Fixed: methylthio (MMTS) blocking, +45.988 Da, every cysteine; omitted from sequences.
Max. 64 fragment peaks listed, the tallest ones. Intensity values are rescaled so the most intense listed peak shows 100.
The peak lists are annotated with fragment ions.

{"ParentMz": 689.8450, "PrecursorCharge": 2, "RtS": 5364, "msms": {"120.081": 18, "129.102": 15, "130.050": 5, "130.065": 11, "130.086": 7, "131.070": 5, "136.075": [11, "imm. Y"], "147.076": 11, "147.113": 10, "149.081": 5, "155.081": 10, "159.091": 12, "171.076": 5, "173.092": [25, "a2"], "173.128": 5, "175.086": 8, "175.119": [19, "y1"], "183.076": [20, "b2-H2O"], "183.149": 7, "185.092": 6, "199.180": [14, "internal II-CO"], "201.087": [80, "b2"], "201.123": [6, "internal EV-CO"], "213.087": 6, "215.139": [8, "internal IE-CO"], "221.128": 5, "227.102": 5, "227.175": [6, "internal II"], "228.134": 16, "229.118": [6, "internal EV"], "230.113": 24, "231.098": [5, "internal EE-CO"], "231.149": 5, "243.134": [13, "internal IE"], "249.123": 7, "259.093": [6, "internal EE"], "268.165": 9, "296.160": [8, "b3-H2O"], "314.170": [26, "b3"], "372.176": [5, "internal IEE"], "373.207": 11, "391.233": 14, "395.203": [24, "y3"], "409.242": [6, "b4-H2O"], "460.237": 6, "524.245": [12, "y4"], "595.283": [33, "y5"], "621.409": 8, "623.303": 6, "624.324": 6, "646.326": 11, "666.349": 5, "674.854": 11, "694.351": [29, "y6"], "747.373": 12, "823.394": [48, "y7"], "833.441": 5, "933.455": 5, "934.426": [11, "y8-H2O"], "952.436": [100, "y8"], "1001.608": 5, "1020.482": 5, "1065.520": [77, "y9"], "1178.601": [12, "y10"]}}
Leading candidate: EAIIEEVAEGYR [near certain]
Elemental formula: C60H95N15O22; Monoisotopic mass: 1377.6776 Da; Matched intensity: 65%; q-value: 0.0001; Source protein: Malic enzyme (AXG93_473s1040, A0A176W3M0); Neutral mass: 1377.675 Da; Stretches of unproven order: E1-A2, G10-Y11

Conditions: Origin (species): Marchantia polymorpha. Proteolysis: trypsin. Acquisition: HCD on Orbitrap Exploris 480.